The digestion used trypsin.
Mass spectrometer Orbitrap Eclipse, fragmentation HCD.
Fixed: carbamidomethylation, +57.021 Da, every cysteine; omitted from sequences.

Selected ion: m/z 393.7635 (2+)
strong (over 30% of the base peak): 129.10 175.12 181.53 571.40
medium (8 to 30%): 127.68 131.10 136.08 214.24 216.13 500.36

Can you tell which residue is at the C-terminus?
Arginine [R].

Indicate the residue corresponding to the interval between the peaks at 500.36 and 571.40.
gap=71.04; residue=alanine (A); residue mass=71.04

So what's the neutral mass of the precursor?
785.512 Da, from (m/z − 1.00728) × 2.

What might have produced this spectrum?
SKAVLLR 0.95

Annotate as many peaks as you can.
175.12 y(1)+, 216.13 b(2)+, 500.36 y(4)+, 571.40 y(5)+

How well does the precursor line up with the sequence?
The theoretical m/z is 393.7634, which gives an error of +0.2 ppm.

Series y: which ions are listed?
y1, y4 and y5.

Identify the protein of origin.
Myotubularin-related protein 5 (SBF1, O95248), residues 1203 to 1209.